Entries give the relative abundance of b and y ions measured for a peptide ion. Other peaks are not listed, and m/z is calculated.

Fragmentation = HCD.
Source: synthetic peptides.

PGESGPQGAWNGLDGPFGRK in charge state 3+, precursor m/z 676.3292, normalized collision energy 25
147.113	3	y1
155.081	26	b2
284.124	33	b3
302.682	10	y5(2+)
331.193	100	y6(2+)
360.235	7	y3
371.156	19	b4
388.706	16	y7(2+)
428.178	12	b5
445.248	6	y8(2+)
473.759	14	y9(2+)
507.304	4	y4
525.230	2	b6
530.780	11	y10(2+)
604.357	17	y5
623.820	14	y11(2+)
653.289	20	b7
659.339	5	y12(2+)
661.378	57	y6
687.849	26	y13(2+)
710.310	6	b8
751.879	2	y14(2+)
776.405	55	y7
781.348	33	b9
800.405	47	y15(2+)
828.916	43	y16(2+)
872.432	60	y17(2+)
889.489	6	y8
936.953	21	y18(2+)
940.937	3	b19(2+)
946.510	22	y9
965.464	63	y19(2+)
967.427	10	b10
1060.553	12	y10
1081.470	4	b11
1138.491	13	b12
1246.633	5	y11
1251.575	2	b13
1366.602	20	b14
1374.691	2	y13

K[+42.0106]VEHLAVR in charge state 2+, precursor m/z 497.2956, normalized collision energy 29
175.119	21	y1
270.181	24	b2
274.187	7	y2
298.187	8	y5(2+)
345.224	23	y3
360.706	1	b6(2+)
362.709	11	y6(2+)
399.224	10	b3
412.243	10	y7(2+)
458.309	25	y4
536.283	11	b4
595.367	41	y5
649.367	10	b5
720.404	9	b6
724.410	100	y6
819.472	8	b7
823.478	22	y7

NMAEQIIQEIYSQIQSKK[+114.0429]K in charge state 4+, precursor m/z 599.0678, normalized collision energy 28
246.091	11	b2
317.128	6	b3
389.251	3	y2
408.563	1	y9(3+)
423.264	1	y6(2+)
446.170	5	b4
446.258	2	y10(3+)
487.293	3	y7(2+)
517.346	1	y3
530.809	20	y8(2+)
531.958	5	y12(3+)
569.653	5	y13(3+)
574.229	26	b5
604.378	4	y4
612.341	67	y9(2+)
650.034	2	y15(3+)
668.883	38	y10(2+)
687.313	53	b6
716.727	2	y17(3+)
732.436	4	y5
733.404	70	y11(2+)
760.407	2	y18(3+)
797.433	100	y12(2+)
800.397	9	b7
845.520	4	y6
853.975	26	y13(2+)
910.517	8	y14(2+)
928.456	3	b8
973.579	1	y7
974.547	5	y15(2+)
1057.498	6	b9
1060.611	3	y8
1223.674	1	y9

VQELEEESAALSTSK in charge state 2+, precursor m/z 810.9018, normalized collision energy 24
147.113	3	y1
228.134	100	b2
234.145	11	y2
335.193	14	y3
357.177	75	b3
422.225	37	y4
470.261	26	b4
535.309	20	y5
576.275	2	y11(2+)
599.304	17	b5
606.346	28	y6
632.817	1	y12(2+)
677.383	28	y7
697.338	4	y13(2+)
728.346	10	b6
761.368	18	y14(2+)
764.415	42	y8
857.389	9	b7
893.457	38	y9
944.421	5	b8
1015.458	6	b9
1022.500	55	y10
1086.495	7	b10
1151.543	72	y11
1199.579	7	b11
1264.627	45	y12
1286.611	2	b12
1387.659	1	b13
1393.669	98	y13

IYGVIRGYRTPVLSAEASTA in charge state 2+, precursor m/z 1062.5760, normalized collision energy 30
191.103	9	y2
277.155	11	b2
278.135	7	y3
334.176	22	b3
433.245	11	b4
549.251	5	y6
590.335	8	b10(2+)
688.396	10	b12(2+)
702.430	22	b6
744.938	9	b13(2+)
759.451	6	b7
788.454	7	b14(2+)
789.915	8	y15(2+)
823.972	9	b15(2+)
888.494	100	b16(2+)
922.515	6	b8
924.012	14	b17(2+)
924.502	30	y18(2+)
945.489	11	y10
967.528	16	b18(2+)
1006.034	10	y19(2+)
1018.052	23	b19(2+)
1046.536	9	y11
1078.616	16	b9
1422.722	18	y14